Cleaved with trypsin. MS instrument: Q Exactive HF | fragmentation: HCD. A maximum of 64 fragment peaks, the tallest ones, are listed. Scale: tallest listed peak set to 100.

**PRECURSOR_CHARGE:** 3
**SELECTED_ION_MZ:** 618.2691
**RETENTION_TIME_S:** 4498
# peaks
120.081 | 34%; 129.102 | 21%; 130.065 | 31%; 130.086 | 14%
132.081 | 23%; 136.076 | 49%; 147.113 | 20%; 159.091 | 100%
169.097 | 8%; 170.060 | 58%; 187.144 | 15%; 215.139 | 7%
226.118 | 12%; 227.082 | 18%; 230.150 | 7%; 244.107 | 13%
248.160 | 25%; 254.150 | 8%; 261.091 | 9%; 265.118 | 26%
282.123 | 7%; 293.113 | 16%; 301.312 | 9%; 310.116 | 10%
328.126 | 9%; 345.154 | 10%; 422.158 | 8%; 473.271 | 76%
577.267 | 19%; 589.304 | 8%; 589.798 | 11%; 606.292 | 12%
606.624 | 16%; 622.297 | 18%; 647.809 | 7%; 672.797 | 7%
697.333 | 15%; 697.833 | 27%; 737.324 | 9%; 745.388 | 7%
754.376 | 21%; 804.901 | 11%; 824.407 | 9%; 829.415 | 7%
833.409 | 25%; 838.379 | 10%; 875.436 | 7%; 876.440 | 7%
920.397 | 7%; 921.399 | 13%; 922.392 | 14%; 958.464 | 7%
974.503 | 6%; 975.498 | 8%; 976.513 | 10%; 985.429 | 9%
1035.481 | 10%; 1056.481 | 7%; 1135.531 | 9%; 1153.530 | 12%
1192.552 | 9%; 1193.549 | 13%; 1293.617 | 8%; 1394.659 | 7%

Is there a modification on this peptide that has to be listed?
No, none.

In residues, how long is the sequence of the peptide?
Residue count: 15.

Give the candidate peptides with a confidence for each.
#1 YEEMFPAFTDSRECK: 99%

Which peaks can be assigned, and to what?
imm(F) 120.08; y1-H2O 129.10; y1-NH3 130.09; imm(Y) 136.08; y1 147.11; a2 265.12; b2 293.11; b3 422.16; y10²⁺ 577.27; y5 622.30; y6 737.32; y7 838.38; y9 1056.48; y10 1153.53
Probably co-isolated: WGTLTDCVVMRDPQTK, charge 3, m/z 617.30; its peaks: b2 244.11; y2 248.16; b3 345.15; y4 473.27; y7 875.44; y8 974.50